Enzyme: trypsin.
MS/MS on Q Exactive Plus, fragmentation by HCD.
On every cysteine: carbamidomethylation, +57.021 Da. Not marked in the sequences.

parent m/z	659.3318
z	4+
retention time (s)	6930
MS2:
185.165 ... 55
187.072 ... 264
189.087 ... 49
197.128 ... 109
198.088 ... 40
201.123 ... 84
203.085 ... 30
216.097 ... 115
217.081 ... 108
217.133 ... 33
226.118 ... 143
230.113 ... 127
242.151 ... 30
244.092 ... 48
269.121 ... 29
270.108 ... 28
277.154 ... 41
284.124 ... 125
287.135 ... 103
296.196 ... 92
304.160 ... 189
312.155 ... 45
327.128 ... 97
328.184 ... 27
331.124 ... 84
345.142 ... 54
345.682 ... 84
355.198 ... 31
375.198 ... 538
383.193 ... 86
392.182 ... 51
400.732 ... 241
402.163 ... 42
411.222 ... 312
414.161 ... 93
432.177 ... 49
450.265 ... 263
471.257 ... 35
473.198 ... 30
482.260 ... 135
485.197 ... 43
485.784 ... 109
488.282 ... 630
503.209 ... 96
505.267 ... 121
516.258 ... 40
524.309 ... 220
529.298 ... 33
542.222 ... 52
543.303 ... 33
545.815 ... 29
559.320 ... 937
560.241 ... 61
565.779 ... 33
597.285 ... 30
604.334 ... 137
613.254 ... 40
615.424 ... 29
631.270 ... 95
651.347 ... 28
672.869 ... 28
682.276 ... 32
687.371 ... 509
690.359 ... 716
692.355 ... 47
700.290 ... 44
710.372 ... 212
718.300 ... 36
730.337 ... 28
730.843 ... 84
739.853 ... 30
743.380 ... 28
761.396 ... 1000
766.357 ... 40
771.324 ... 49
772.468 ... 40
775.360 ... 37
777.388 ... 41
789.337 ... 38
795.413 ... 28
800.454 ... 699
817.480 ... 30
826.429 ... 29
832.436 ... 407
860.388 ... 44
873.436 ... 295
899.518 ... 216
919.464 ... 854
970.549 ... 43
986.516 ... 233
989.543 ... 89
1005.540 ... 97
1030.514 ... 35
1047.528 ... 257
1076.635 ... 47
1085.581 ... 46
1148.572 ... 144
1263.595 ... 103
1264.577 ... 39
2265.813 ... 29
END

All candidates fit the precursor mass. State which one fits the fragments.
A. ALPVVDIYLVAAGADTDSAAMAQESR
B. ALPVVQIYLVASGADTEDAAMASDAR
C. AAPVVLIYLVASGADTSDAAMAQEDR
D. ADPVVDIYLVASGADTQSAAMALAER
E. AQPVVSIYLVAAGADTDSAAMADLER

The answer is ADPVVDIYLVASGADTQSAAMALAER, option D.

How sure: high, 99%
Identified fragments:
187.07 b2
189.09 internal DT-CO
197.13 internal PV
198.09 internal QS-H2O
203.09 internal AM
216.10 internal QS
217.08 internal DT
230.11 internal TQ
244.09 internal GAD
277.15 internal IY
284.12 b3
287.14 y2-NH3
296.20 internal PVV
304.16 y2
312.16 internal DPV
327.13 internal DTQ-H2O
328.18 internal VDI
331.12 internal SGAD
345.14 internal DTQ
345.68 y6 2+
355.20 a4
375.20 y3
383.19 b4
392.18 internal DIY
411.22 internal DPVV
471.26 y4-NH3
482.26 b5
488.28 y4
505.27 internal DIYL
524.31 internal PVVDI
559.32 y5
565.78 y11-H2O 2+
597.29 b6
687.37 internal PVVDIY
690.36 y6
692.36 b7-H2O
710.37 b7
730.84 y15-H2O 2+
739.85 y15 2+
743.38 y7-H2O
761.40 y7
766.36 y16-H2O 2+
775.36 y16 2+
832.44 y8
873.44 b8
919.46 y9
986.52 b9
1047.53 y10
1085.58 b10
1148.57 y11
1263.60 y12